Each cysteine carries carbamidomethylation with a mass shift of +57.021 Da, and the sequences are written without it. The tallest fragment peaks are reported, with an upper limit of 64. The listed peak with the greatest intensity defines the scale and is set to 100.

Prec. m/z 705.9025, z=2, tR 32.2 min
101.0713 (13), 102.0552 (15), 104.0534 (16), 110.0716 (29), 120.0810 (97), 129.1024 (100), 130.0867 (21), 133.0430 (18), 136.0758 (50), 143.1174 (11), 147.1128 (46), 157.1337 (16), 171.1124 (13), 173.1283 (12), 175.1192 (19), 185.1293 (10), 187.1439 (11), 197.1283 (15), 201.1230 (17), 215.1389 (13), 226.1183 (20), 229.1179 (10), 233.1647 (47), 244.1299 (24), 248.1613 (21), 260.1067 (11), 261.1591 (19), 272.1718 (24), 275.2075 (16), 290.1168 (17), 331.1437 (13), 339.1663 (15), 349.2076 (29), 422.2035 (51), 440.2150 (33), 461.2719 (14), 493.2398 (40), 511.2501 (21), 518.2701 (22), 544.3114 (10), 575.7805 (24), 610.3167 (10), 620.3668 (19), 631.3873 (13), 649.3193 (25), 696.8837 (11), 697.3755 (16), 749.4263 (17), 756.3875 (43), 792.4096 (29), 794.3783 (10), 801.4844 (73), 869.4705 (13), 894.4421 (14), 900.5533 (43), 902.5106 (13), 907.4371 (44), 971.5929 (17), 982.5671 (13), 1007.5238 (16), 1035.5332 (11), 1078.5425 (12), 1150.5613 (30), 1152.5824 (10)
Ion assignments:
y1 +K: 147.1128
y2 +K: 275.2075
y4 +AD: 461.2719
y8: 801.4844
y9 +V: 900.5533
y10 +A: 971.5929
b3 +[Gln->pyro-Glu]-QLN: 339.1663
b4 +T: 440.2150
b5 +A: 511.2501
b6 +V: 610.3167
y1-H2O: 129.1024
y1-NH3: 130.0867
b4-H2O: 422.2035
b5-H2O: 493.2398
a2: 197.1283
imm(Q): 101.0713
Likeliest peptide: [Gln->pyro-Glu]-QLNTAVGLAVADKK
Confidence: near certain, 99%
Modifications: cyclisation to pyroglutamate on the N-terminus; Formula: C62H107N17O20; Monoisotopic mass: 1409.7878 Da; Precursor mass error: +1.9 ppm; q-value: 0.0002

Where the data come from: Sample species: Pocillopora acuta. Pools of 10 larvae extracted with TFA and neutralised with Tris, reduced (TCEP), alkylated (chloroacetamide), trypsin-digested and C18-desalted. NanoLC on CSH C18 with a 45 min gradient, Q Exactive HF, positive ESI, Top20 DDA. The enzyme used for digestion was trypsin. Instrument = Q Exactive HF; fragmentation = HCD.